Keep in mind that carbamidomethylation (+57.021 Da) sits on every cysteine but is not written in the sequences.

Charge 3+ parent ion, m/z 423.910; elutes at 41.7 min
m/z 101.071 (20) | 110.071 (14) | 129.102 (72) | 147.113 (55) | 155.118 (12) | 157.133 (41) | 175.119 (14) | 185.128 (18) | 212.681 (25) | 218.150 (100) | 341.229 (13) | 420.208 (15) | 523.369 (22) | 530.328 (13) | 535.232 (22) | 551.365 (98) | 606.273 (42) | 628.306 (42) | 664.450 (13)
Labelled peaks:
147.113 → y1 +K
218.150 → y2 +A
420.208 → y4 +SD
535.232 → y5 +D
606.273 → y6 +A
185.128 → b2 +AL
341.229 → b3 +R
551.365 → b5 +PL
664.450 → b6 +L
129.102 → y1-18
157.133 → a2
523.369 → a5
Suggested sequence: ALRPLLADSDAK [0.99]
Mods: none | Monoisotopic mass: 1268.7089 Da | Backbone bonds with an ion: 8 of 11 | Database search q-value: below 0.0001 | Precursor neutral mass: 1268.708 Da | Order taken from the database: A1-L2, P4-L5, S9-D10

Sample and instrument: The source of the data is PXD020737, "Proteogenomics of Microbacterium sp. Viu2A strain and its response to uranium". The specimen is from Microbacterium sp. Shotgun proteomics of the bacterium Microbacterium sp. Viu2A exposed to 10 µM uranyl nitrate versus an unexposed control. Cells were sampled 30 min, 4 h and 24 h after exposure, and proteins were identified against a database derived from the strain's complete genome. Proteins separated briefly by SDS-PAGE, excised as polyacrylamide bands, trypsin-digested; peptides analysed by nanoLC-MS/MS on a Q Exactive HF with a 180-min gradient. Experimental condition: strain: Viu2A. Peptides were generated by digestion with trypsin. The measurements were made on Q Exactive HF.